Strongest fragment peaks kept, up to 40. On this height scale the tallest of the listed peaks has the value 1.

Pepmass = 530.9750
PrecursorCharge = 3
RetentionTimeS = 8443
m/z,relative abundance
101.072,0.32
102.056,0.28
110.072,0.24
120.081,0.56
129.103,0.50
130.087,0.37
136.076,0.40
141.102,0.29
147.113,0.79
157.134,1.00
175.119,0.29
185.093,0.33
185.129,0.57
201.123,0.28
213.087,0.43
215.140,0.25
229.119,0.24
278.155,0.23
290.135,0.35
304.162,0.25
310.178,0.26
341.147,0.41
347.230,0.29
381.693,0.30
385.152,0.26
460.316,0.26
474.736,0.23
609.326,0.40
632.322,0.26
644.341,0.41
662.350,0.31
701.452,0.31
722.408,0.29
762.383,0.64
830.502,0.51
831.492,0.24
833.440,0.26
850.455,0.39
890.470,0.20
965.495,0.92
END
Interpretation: K(cam)FVETVELQISLK (confidence 55%) or KFVE(cam)TVELQISLK (confidence 15%) or (cam)-KFVETVELQISLK (confidence 5%) or anything else (confidence 25%)
The site of the modification is ambiguous.
Neutral mass: 1589.903 Da
Matched peaks, taking the likeliest candidate:
- 147.113: y1
- 347.230: y3
- 460.316: y4
- 701.452: y6
- 830.502: y7
- 662.350: b5
- 890.470: b7
- 129.103: y1-H2O
- 130.087: y1-NH3
- 644.341: b5-H2O
- 101.072: imm Q
- 102.056: imm E
- 120.081: imm F

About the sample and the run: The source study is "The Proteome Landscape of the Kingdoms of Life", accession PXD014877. Cleaved with trypsin. Instrument: Q Exactive, HCD.